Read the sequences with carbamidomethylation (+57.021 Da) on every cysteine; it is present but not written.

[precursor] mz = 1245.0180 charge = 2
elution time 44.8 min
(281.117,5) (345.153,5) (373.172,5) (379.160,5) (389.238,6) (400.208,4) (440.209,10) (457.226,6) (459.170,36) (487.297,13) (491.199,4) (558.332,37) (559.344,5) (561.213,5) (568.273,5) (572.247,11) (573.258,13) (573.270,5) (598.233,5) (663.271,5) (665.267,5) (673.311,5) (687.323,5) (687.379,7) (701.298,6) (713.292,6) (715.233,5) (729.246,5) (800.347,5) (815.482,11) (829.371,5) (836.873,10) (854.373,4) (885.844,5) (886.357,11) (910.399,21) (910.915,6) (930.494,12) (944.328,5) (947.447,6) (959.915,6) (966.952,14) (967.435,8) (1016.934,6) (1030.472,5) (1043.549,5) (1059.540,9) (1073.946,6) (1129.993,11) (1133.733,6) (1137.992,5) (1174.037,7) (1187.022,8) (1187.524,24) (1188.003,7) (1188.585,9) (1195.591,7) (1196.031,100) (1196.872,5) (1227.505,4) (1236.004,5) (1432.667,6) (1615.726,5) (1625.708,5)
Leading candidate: DDIDLFGS(+79.97)DNEEEDKEAAQLR, very strong, 99%
PTMs: phosphorylation on S8
Molecular formula: C99H154N27O46P
Theoretical neutral mass: 2488.0279 Da
Precursor error: -2.6 ppm
Intensity explained: 57%
Bond coverage: 11 of 20
Taxon: Homo sapiens
Neutral mass: 2488.021 Da
Termini: one end was not made by the enzyme
Ion assignments:
1196.03: precursor-H3PO4++
558.33: y5
459.17: b4
1187.52: y20++
910.40: y16-H3PO4++
966.95: y17-H3PO4++
487.30: y4
930.49: y8
815.48: y7
1129.99: y19++
572.25: b5
836.87: y15-H3PO4++
1188.59: y10
1059.54: y9
687.38: y6
457.23: int DIDL
1615.73: y14-H3PO4
1236.00: precursor-H2O++
373.17: int EDK

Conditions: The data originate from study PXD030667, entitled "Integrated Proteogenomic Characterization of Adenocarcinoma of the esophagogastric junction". The sample material stems from Homo sapiens. Proteogenomic study of adenocarcinoma of the esophagogastric junction (AEG), profiling the proteome and phosphoproteome of tumor tissues and paired normal adjacent tissues from 103 untreated patients. Tumor versus normal differences and proteomic subtypes of tumors were examined. Digestion was done with trypsin. Source instrument: autoflex.